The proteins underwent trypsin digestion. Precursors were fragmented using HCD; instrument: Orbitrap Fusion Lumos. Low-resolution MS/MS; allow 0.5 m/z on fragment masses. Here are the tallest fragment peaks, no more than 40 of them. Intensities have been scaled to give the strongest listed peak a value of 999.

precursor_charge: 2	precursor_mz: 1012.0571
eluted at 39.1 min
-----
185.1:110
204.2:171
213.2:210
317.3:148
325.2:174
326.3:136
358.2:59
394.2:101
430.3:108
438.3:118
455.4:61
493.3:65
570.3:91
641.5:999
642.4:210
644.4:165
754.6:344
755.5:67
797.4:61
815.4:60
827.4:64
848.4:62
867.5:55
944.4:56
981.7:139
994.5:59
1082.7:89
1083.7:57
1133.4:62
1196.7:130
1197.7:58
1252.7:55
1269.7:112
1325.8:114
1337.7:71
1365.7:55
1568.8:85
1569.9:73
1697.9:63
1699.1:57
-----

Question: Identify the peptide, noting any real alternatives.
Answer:
  LVIEDQENTNILPNLIGK (99%)

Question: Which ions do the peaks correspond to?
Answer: 204.2: y2 +GK | 317.3: y3 +I | 430.3: y4 +L | 641.5: y6 +PN | 754.6: y7 +L | 867.5: y8 +I | 981.7: y9 +N | 1082.7: y10 +T | 1196.7: y11 +N | 1325.8: y12 +E | 1568.8: y14 +DQ | 1697.9: y15 +E | 213.2: b2 +LV | 326.3: b3 +I | 455.4: b4 +E | 570.3: b5 +D | 827.4: b7 +QE | 1269.7: b11 | 438.3: b4-17 | 1252.7: b11-17 | 1365.7: b12-17 | 185.1: a2 | 642.4: y6 13C | 755.5: y7 13C | 1083.7: y10 13C | 1197.7: y11 13C | 1569.9: y14 13C | 1699.1: y15 13C

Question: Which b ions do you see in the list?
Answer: b2, b3, b4, b5, b7 and b11.

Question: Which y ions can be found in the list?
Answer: y2, y3, y4, y6, y7, y8, y9, y10, y11, y12, y14 and y15.

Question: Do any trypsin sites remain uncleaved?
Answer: It has none.

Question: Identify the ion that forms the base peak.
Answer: That's y6 at m/z 641.5, in other words the last 6 residues (PNLIGK), charge 1+.